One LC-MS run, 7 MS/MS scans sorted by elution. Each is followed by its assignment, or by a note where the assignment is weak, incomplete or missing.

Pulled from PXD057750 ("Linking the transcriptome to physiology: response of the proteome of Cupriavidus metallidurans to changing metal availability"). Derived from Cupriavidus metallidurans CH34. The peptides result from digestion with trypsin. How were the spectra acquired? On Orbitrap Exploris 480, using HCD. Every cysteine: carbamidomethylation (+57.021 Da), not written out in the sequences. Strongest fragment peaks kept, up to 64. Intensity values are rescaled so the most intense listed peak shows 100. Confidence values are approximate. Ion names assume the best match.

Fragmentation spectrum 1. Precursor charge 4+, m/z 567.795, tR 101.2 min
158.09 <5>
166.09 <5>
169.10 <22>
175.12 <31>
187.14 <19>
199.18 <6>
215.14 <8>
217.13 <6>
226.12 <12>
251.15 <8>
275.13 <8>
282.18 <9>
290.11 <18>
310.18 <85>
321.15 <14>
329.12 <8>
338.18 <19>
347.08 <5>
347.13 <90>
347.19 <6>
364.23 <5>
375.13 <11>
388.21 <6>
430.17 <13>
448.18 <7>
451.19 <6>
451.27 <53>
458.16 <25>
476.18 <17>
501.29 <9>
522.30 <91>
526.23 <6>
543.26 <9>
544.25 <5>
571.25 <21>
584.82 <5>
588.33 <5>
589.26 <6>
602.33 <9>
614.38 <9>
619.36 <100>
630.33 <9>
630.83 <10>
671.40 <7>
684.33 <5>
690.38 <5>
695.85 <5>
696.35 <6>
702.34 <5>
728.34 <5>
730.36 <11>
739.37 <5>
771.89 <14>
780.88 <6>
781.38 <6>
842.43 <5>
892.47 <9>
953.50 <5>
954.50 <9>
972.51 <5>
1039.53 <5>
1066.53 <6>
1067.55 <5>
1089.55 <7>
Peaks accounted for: 175.12 is y1 +R, 338.18 is y2 +Y, 451.27 is y3 +L, 522.30 is y4 +A, 619.36 is y5 +P, 310.18 is y5++, 690.38 is y6 +A, 1066.53 is y10, 375.13 is b4, 476.18 is b5 +T, 589.26 is b6 +I, 702.34 is b7 +L, 1089.55 is b10 +IHH, 630.33 is b12++ +IG, 695.85 is b13++ +M, 739.37 is b14++ +S, 158.09 is y1-NH3, 321.15 is y2-NH3, 602.33 is y5-NH3, 458.16 is b5-H2O, 571.25 is b6-H2O, 684.33 is b7-H2O, 730.36 is b14-H2O++, 780.88 is b15-H2O++, 347.13 is a4, 448.18 is a5, 169.10 is int AP, 187.14 is int TI-CO, 215.14 is int TI, 251.15 is int IH, 275.13 is int HH, 282.18 is int PAL, 364.23 is int LIH, 388.21 is int IHH, 501.29 is int LIHH, 630.83 is b12++ isotope, 696.35 is b13++ isotope, 781.38 is b15-H2O++ isotope
Candidates:
1. GD[Dehydrated]GYTILIHHIGMSTAPALYR - 50%
2. GDGYT[Dehydrated]ILIHHIGMSTAPALYR - 40%
Neutral mass: 2267.151 Da

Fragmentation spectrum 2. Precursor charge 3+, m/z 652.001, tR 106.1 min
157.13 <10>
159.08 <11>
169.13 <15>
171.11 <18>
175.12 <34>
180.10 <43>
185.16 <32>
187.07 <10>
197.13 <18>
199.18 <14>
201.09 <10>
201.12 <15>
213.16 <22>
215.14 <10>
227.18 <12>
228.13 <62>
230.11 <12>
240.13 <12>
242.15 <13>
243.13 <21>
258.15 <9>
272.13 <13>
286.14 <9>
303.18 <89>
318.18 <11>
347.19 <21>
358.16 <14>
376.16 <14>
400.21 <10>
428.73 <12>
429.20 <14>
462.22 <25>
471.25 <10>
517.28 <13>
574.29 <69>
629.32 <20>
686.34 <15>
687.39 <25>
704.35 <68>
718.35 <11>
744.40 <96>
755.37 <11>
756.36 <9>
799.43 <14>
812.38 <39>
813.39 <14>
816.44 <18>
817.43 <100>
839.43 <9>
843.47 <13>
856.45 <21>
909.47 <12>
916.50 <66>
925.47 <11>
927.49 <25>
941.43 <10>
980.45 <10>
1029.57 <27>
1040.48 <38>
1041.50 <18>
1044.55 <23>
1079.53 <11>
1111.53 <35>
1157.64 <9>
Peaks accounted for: 175.12 is y1 +R, 303.18 is y2 +Q, 517.28 is y4 +VD, 574.29 is y5 +G, 687.39 is y6 +L, 744.40 is y7 +G, 843.47 is y8 +V, 197.13 is b2 +VP, 755.37 is b7, 812.38 is b8 +G, 925.47 is b9 +L, 1040.48 is b10 +D, 1111.53 is b11 +A, 813.39 is y16-H2O++, 169.13 is a2, 228.13 is int AVG, 272.13 is int GVD, 286.14 is int N[Deamidated]LG
Candidates:
1. VPNTDN[Deamidated]LGLDAVGLGVDQR - 50%
2. VPN[Deamidated]TDNLGLDAVGLGVDQR - 45%
Neutral mass: 1952.981 Da

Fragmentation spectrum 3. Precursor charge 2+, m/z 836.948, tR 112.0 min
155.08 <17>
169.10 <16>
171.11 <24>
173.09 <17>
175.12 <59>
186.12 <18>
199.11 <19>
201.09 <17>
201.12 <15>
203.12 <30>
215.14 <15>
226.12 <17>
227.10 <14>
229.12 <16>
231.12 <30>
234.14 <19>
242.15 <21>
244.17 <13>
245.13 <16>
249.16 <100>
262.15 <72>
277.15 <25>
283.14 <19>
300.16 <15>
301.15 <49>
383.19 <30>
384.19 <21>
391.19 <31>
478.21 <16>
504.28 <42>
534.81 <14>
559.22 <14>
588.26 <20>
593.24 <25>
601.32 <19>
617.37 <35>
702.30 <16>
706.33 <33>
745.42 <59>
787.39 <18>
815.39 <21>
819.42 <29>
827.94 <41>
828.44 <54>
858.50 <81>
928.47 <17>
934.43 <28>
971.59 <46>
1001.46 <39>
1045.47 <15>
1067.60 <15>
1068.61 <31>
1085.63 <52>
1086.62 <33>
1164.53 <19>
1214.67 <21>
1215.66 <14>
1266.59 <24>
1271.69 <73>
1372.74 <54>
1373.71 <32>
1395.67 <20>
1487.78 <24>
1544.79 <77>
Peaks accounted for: 175.12 is y1 +R, 262.15 is y2 +S, 391.19 is y3 +E, 504.28 is y4 +L, 617.37 is y5 +L, 745.42 is y6 +Q, 858.50 is y7 +L, 971.59 is y8 +L, 1085.63 is y9 +N, 1214.67 is y10 +E, 1271.69 is y11 +G, 1372.74 is y12 +T, 1487.78 is y13 +N[Deamidated], 1544.79 is y14 +G, 186.12 is b2 +KG, 301.15 is b3 +N[Deamidated], 588.26 is b6 +TGE, 702.30 is b7 +N, 815.39 is b8 +L, 928.47 is b9 +L, 245.13 is y2-NH3, 1068.61 is y9-NH3, 534.81 is y9-NH3++, 169.10 is b2-NH3, 283.14 is b3-H2O, 384.19 is b4-H2O, 787.39 is a8, 827.94 is precursor-H2O++, 828.44 is precursor-NH3++, 242.15 is int LQ
Candidates:
1. KGN[Deamidated]TGENLLQLLESR - 99%
Calculated mass: 1671.8792 Da
Neutral mass: 1671.881 Da

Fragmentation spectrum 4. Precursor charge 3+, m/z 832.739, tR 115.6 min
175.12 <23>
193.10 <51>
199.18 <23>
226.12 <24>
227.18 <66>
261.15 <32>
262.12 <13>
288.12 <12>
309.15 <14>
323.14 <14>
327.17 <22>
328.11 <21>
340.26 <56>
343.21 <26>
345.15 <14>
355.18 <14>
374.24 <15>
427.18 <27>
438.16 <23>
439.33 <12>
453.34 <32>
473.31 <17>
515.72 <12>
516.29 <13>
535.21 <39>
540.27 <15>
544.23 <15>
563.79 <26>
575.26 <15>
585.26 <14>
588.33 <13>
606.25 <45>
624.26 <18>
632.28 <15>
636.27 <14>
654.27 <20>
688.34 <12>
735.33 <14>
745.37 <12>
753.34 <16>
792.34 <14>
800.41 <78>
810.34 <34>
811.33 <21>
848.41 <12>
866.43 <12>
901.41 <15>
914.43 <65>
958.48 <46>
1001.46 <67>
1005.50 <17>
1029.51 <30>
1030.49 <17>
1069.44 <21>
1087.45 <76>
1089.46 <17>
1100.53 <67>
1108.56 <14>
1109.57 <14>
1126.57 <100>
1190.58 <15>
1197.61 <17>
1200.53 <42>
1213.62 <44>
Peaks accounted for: none made
Candidates: unknown
Neutral mass: 2495.195 Da

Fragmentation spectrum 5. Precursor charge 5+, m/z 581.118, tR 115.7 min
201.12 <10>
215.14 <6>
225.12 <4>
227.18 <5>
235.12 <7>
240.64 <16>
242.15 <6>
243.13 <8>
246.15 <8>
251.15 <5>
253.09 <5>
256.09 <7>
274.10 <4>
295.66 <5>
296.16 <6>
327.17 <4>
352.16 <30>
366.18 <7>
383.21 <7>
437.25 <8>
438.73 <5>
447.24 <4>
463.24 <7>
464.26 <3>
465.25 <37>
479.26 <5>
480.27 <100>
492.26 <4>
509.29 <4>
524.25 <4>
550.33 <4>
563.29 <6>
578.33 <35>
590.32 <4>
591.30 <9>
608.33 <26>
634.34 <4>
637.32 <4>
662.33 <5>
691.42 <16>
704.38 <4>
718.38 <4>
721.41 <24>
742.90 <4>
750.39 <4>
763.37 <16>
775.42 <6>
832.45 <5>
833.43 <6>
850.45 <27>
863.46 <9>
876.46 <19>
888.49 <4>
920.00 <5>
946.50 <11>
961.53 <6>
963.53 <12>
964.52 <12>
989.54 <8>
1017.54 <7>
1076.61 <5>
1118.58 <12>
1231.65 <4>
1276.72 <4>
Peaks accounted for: 246.15 is y2 +AR, 383.21 is y3 +H, 480.27 is y4 +P, 240.64 is y4++, 608.33 is y5 +Q, 721.41 is y6 +L, 850.45 is y7 +E, 963.53 is y8 +L, 742.90 is y13++, 920.00 is y17++, 775.42 is y22+++, 352.16 is b3 +VDH, 465.25 is b4 +L, 578.33 is b5 +I, 691.42 is b6 +L, 863.46 is b8 +N[Deamidated]G, 463.24 is y4-NH3, 591.30 is y5-NH3, 296.16 is y5-NH3++, 704.38 is y6-NH3, 833.43 is y7-NH3, 447.24 is b4-H2O, 946.50 is b9-H2O, 437.25 is a4, 550.33 is a5, 201.12 is int TV, 215.14 is int EL-CO, 225.12 is int EL-H2O, 227.18 is int LI, 235.12 is int PH, 242.15 is int LQ, 243.13 is int EL, 251.15 is int HL, 253.09 is int DH, 256.09 is int N[Deamidated]GT-H2O, 274.10 is int N[Deamidated]GT, 366.18 is int DHL, 479.26 is int DHLI
Candidates:
1. VDHLILN[Deamidated]GTVTGPVHAAELLELQPHAR - 95%
Calculated mass: 2900.5508 Da
Neutral mass: 2900.554 Da

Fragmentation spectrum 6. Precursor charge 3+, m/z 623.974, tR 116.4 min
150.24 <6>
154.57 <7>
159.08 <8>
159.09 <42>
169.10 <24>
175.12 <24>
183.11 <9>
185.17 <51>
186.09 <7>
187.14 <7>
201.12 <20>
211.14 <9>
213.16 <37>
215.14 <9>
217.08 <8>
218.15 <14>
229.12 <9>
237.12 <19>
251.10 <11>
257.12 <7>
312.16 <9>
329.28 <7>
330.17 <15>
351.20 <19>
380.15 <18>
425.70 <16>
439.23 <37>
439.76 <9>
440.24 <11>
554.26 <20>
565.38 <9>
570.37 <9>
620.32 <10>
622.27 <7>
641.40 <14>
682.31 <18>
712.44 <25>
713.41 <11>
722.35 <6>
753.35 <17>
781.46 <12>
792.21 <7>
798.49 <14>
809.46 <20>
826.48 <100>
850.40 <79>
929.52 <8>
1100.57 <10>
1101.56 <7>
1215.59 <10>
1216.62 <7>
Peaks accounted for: 175.12 is y1 +R, 439.23 is y3 +TY, 554.26 is y4 +N[Deamidated], 682.31 is y5 +Q, 753.35 is y6 +A, 850.40 is y7 +P, 425.70 is y7++, 380.15 is b3 +TYD, 622.27 is b5 +IE, 237.12 is a2, 159.09 is imm W
Candidates:
1. TYDIEVWIPAQN[Deamidated]TYR - 99%
Calculated mass: 1868.8945 Da
Neutral mass: 1868.900 Da

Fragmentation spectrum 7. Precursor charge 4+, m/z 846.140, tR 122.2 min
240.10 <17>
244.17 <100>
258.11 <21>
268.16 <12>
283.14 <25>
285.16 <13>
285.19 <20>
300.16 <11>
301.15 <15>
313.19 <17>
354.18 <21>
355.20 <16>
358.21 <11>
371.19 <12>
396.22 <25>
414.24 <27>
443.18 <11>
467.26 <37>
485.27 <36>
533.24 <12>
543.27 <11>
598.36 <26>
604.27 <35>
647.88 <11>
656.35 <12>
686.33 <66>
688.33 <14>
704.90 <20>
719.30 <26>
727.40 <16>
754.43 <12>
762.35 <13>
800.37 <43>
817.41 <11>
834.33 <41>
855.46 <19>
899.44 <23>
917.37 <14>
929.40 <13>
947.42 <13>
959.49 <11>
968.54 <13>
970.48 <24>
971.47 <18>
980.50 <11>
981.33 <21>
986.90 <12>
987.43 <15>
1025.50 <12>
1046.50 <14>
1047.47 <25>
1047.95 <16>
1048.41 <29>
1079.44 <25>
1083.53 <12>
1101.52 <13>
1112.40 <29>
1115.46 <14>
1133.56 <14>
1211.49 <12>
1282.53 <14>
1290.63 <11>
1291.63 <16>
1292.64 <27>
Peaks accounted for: 244.17 is y2 +PK, 533.24 is y4 +CE, 604.27 is y5 +A, 719.30 is y6 +D, 834.33 is y7 +D, 1112.40 is y9 +MM[Oxidation], 1211.49 is y10 +V, 1282.53 is y11 +A, 929.40 is y16++, 986.90 is y17++ +N[Deamidated], 1079.44 is y20++ +GGA, 313.19 is b4, 414.24 is b5 +T, 485.27 is b6 +A, 598.36 is b7 +I, 727.40 is b8 +E, 855.46 is b9 +Q, 968.54 is b10 +I, 355.20 is y3-H2O, 917.37 is y8-CH4SO, 1048.41 is y9-CH4SO, 396.22 is b5-H2O, 467.26 is b6-H2O, 285.19 is a4, 240.10 is int EQ-H2O, 258.11 is int EQ, 300.16 is int EAV, 371.19 is int IEQ
Candidates:
1. AGALTAIEQINAAGGAN[Deamidated]GNKFEAVMM[Oxidation]DDACEPK - 50%
2. AGALTAIEQINAAGGAN[Deamidated]GNKFEAVM[Oxidation]MDDACEPK - 50%
Neutral mass: 3380.531 Da